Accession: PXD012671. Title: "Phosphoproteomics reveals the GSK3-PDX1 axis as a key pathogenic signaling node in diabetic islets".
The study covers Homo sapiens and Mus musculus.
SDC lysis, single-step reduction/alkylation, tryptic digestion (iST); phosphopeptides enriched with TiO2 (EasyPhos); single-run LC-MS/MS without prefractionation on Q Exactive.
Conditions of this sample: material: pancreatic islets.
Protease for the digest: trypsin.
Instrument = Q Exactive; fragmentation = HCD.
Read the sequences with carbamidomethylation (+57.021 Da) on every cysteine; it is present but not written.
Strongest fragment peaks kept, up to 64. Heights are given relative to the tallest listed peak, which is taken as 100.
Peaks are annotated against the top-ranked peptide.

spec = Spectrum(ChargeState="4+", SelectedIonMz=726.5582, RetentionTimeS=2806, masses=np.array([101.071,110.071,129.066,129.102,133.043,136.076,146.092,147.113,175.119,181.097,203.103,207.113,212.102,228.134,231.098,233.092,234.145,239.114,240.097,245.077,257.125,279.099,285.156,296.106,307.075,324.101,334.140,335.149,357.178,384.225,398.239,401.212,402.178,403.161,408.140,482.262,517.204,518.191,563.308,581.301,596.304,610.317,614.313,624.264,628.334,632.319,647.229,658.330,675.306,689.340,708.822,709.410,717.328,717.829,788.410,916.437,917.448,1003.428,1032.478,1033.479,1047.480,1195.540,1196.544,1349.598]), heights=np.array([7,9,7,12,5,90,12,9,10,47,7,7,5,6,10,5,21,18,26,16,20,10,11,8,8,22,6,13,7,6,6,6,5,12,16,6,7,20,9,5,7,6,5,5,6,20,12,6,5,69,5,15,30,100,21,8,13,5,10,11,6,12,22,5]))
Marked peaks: 110.071 (H immonium); 129.102 (y1-H2O); 133.043 (C(cam) immonium); 136.076 (Y immonium); 147.113 (y1); 234.145 (y2); 296.106 (a2); 324.101 (b2); 401.212 (y7++); 563.308 (y5); 675.306 (y13++); 916.437 (y8); 1003.428 (y19++); 1047.480 (y9); 1349.598 (y13)
Best candidate: YCTETSGVHGDSPYGSGTMDTHSLESK
How sure: good
Other candidates: none found
Modified residues: only the fixed ones | Elemental formula: C119H179N33O48S2 | Calculated mass: 2902.2022 Da | Cleavages seen: 9 of 26 | Protein match: Supervillin (SVIL, O95425) | Precursor neutral mass: 2902.204 Da